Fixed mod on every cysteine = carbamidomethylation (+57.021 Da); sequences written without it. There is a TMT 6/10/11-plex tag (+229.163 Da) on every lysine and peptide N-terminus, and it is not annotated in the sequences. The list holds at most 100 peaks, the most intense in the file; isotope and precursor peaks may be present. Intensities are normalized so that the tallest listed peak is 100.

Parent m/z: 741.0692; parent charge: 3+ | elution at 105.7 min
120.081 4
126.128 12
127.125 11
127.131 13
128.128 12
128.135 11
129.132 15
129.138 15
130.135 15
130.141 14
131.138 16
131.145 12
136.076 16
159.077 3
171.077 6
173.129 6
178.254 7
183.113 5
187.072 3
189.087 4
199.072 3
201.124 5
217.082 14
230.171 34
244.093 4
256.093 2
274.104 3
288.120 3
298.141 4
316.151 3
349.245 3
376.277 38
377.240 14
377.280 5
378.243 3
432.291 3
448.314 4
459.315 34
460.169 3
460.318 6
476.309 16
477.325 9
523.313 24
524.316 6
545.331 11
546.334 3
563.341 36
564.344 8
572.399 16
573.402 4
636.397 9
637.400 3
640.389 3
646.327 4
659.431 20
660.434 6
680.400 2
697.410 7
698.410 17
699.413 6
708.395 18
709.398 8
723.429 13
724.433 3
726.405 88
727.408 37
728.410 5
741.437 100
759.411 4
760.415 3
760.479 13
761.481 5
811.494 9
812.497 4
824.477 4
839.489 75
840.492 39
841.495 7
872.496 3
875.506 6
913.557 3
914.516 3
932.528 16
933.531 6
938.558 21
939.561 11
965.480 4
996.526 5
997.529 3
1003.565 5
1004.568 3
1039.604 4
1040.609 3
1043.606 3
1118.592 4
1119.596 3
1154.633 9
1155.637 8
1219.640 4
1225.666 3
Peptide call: FVSYIVTDAGDTSLM[Oxidation]K (99%)
Elemental formula: C94[13C]8H163N19[15N]2O31S
Mass error: +4.7 ppm
Source protein: DNA-directed RNA polymerase subunit beta' (rpoC, Q250N9)
Protein's organism: Desulfitobacterium hafniense
Residues whose order the peaks leave open: G10-D11
Assigned peaks:
F immonium	120.081
reporter	126.128
reporter	127.125
reporter	127.131
reporter	128.128
reporter	128.135
reporter	129.132
reporter	129.138
reporter	130.135
reporter	130.141
reporter	131.138
reporter	131.145
Y immonium	136.076
int. DA-CO	159.077
int. TS-H2O	171.077
int. VT-CO	173.129
int. VT-H2O	183.113
int. DA	187.072
int. TS	189.087
int. TD-H2O	199.072
int. VT	201.124
int. TD	217.082
intact tag	230.171
int. DAG	244.093
int. GDT-H2O	256.093
int. GDT	274.104
int. TDA	288.120
int. VTD-H2O	298.141
int. VTD	316.151
a1	349.245
y1	376.277
b1	377.240
y1 isotope	377.280
b1 isotope	378.243
a2	448.314
y2-CH4SO	459.315
y2-CH4SO isotope	460.318
b2	476.309
y2	523.313
y2 isotope	524.316
b3-H2O	545.331
b3-H2O isotope	546.334
b3	563.341
b3 isotope	564.344
y3-CH4SO	572.399
y3-CH4SO isotope	573.402
y3	636.397
y3 isotope	637.400
y4-CH4SO	659.431
y4-CH4SO isotope	660.434
a4	698.410
a4 isotope	699.413
b4-H2O	708.395
b4-H2O isotope	709.398
y4	723.429
y4 isotope	724.433
b4	726.405
b4 isotope	727.408
b4 2nd isotope	728.410
y5-CH4SO	760.479
y5-CH4SO isotope	761.481
a5	811.494
a5 isotope	812.497
y5	824.477
b5	839.489
b5 isotope	840.492
b5 2nd isotope	841.495
y6-CH4SO	875.506
y7-CH4SO	932.528
y7-CH4SO isotope	933.531
b6	938.558
b6 isotope	939.561
y7	996.526
y7 isotope	997.529
y8-CH4SO	1003.565
y8-CH4SO isotope	1004.568
b7	1039.604
b7 isotope	1040.609
y9-CH4SO	1118.592
y9-CH4SO isotope	1119.596
b8	1154.633
b8 isotope	1155.637
y10-CH4SO	1219.640
b9	1225.666

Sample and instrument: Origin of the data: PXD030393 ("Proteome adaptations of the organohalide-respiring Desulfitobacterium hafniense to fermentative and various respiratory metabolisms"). Species sampled: Desulfitobacterium hafniense DCB-2. Experimental condition: strain: DCB-2; material: cells; extract: OFF-Gel peptide fraction; fraction: 01. Protease used: trypsin. Instrument and fragmentation method: Orbitrap Fusion Lumos, HCD.